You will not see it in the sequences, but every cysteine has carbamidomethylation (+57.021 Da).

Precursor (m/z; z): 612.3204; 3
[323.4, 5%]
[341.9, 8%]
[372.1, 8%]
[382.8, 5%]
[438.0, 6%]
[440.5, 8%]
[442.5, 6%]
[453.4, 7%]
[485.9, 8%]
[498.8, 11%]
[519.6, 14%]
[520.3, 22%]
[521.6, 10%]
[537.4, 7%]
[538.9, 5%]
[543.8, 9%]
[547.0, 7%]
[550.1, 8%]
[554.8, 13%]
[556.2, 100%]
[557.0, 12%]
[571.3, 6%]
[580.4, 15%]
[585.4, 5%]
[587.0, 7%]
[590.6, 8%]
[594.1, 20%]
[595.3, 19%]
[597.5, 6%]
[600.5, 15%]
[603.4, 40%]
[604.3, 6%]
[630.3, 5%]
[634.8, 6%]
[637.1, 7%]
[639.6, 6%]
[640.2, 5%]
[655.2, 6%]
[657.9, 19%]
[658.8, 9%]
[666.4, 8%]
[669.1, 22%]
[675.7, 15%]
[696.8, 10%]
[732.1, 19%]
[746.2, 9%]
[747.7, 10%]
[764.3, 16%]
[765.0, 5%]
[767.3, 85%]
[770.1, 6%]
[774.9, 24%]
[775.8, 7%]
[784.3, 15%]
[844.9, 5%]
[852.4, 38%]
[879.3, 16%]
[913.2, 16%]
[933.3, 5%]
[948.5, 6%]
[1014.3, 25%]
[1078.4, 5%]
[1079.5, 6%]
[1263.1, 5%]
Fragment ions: {"382.8": "y6++", "520.3": "y4+", "666.4": "y11-H2O++", "675.7": "y11++", "732.1": "y12++", "764.3": "y6+", "767.3": "y13++", "852.4": "y15++"}
Match: MGIALQKLSEEDPTFR
Assignment confidence: 0.99
Mods: none
Matched intensity: 24%
Cleavages seen: 6 of 15
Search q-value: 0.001
Source protein: Elongation factor G (fusA, A0A2T5IP98)
Position in protein: 423-438
Taxon: Trichococcus patagoniensis
Order not shown by the fragments: G2-I3, Q6-E10, E11-D12, P13-R16

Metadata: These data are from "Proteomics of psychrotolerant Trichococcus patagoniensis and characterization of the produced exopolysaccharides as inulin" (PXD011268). Source organism: Trichococcus patagoniensis. The study examines cold adaptation in the psychrotolerant bacterium Trichococcus patagoniensis, which grows best at 30 °C but can grow below 0 °C and produces exopolysaccharide in the cold. Proteomes of cells grown at 0 °C and 30 °C were compared in quadruplicate cultures. Each sample was split into 4 gel slices, and the exopolysaccharide was characterised. Sample details: strain: DSM 18806T; material: cells; treatment: growth at 0 °C; extract: French press lysate, in-gel tryptic digest; fraction: gel slice b. The digest was prepared with trypsin. Mass spectrometer: LTQ Orbitrap. Fragmentation method: CID. MS2 resolution: low (0.5 m/z tolerance).